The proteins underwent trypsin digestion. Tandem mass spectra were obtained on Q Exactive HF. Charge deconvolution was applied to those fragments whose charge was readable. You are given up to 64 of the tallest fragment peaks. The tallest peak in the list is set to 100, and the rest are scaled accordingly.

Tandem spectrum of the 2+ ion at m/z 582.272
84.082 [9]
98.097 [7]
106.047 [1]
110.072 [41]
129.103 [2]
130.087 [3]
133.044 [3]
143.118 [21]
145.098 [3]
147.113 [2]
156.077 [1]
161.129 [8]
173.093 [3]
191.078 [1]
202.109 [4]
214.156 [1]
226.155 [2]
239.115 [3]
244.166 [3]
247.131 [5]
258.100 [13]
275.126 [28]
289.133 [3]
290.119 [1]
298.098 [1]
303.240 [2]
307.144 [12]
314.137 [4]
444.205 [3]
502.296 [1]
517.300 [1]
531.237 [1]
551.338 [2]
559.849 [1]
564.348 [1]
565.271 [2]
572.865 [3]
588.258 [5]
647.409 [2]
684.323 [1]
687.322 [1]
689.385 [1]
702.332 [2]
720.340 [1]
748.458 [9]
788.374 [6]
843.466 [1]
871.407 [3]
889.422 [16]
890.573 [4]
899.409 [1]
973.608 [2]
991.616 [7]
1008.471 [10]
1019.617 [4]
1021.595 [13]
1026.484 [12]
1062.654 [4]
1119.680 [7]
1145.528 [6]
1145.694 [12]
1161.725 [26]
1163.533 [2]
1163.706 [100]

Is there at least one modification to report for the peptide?
Yes, the peptide has carbamidomethylation on C9.

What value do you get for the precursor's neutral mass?
Multiplying (m/z − 1.00728) by 2 gives a neutral mass of 1162.529 Da.

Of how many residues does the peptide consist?
It contains 10 residues.

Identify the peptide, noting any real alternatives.
HHTTVGSHC(+57.02)K
Estimated probability: 0.99

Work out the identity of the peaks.
m/z 84.082: imm K-17
m/z 110.072: imm H
m/z 129.103: y1-18
m/z 130.087: y1-17
m/z 133.044: imm C(cam)
m/z 147.113: y1
m/z 247.131: a2
m/z 275.126: b2
m/z 289.133: y2-18
m/z 290.119: y2-17
m/z 307.144: y2
m/z 444.205: y3
m/z 531.237: y4
m/z 588.258: y5
m/z 687.322: y6
m/z 702.332: b7-18
m/z 720.340: b7
m/z 788.374: y7
m/z 871.407: y8-18
m/z 889.422: y8
m/z 1008.471: y9-18
m/z 1026.484: y9

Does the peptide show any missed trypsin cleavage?
None.

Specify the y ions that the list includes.
y1, y2, y3, y4, y5, y6, y7, y8 and y9.